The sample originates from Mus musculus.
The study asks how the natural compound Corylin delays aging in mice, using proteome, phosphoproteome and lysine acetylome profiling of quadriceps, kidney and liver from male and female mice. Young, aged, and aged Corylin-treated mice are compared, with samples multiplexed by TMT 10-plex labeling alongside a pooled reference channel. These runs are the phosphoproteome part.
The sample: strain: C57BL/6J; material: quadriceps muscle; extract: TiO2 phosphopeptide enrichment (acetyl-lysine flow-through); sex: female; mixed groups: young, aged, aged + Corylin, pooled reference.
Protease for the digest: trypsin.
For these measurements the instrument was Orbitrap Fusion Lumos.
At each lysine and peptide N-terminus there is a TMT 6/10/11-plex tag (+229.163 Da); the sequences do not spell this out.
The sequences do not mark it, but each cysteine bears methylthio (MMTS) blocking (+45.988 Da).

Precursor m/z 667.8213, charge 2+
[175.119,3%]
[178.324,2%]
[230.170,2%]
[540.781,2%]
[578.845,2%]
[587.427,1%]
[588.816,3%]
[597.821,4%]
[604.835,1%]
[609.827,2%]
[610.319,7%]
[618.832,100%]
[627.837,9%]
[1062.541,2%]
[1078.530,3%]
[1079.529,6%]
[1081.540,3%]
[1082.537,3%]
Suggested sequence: KGAS[Phospho]CER
Est. probability: 0.90
PTMs: phosphorylation on S4
Molecular formula: C45[13C]8H94N13[15N]2O18PS2
Precursor error: -0.7 ppm
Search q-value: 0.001
Source protein: Copper homeostasis protein cutC homolog (Cutc, Q9D8X1)
Protein positions: 3-9
Precursor neutral mass: 1333.628 Da
Residues whose order the peaks leave open: G2-E6
Identified fragments:
[175.119,3%] = y1
[178.324,2%] = none
[230.170,2%] = tag ion
[540.781,2%] = none
[578.845,2%] = none
[587.427,1%] = b1
[588.816,3%] = none
[597.821,4%] = none
[604.835,1%] = none
[609.827,2%] = none
[610.319,7%] = none
[618.832,100%] = p-H3PO4 2+
[627.837,9%] = none
[1062.541,2%] = b6-H3PO4
[1078.530,3%] = none
[1079.529,6%] = none
[1081.540,3%] = none
[1082.537,3%] = none